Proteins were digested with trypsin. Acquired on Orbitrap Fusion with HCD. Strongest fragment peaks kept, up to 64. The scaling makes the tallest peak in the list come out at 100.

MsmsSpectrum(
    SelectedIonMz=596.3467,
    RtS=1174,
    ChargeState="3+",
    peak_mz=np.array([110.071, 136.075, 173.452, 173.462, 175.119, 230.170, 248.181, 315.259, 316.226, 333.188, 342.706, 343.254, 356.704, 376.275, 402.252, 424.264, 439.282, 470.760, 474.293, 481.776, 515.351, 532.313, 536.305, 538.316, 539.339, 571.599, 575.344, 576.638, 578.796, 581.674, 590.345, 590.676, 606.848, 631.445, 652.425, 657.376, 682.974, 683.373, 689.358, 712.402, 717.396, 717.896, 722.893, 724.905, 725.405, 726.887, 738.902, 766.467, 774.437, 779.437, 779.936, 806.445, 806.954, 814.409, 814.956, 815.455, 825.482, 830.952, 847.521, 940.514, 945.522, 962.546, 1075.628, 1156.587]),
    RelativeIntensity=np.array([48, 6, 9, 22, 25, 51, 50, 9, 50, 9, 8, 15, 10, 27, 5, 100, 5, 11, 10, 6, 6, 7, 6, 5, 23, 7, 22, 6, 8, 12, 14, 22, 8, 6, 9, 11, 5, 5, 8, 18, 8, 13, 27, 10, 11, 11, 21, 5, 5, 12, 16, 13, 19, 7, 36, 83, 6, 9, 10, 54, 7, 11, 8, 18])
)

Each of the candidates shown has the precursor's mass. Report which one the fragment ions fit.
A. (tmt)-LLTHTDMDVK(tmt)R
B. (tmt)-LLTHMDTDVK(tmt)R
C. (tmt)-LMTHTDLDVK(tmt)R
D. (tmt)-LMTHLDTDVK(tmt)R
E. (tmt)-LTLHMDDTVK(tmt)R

Best fit: D

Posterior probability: 0.99
Fragment annotation:
175.12: y(1) +R
631.45: y(3) +VK(tmt)
316.23: y(3)++
847.52: y(5) +TD
424.26: y(5)++
962.55: y(6) +D
481.78: y(6)++
1075.63: y(7) +L
538.32: y(7)++
606.85: y(8)++ +H
657.38: y(9)++ +T
722.89: y(10)++ +M
343.25: b(1) +(tmt)-L
474.29: b(2) +M
575.34: b(3) +T
712.40: b(4) +H
356.70: b(4)++
825.48: b(5) +L
940.51: b(6) +D
470.76: b(6)++
1156.59: b(8) +TD
578.80: b(8)++
806.95: b(10)++ +VK(tmt)
515.35: y(2)-NH3
945.52: y(6)-NH3
315.26: a(1)
590.35: parent-H2O+++
590.68: parent-NH3+++
110.07: imm(H)
230.17: cleaved tag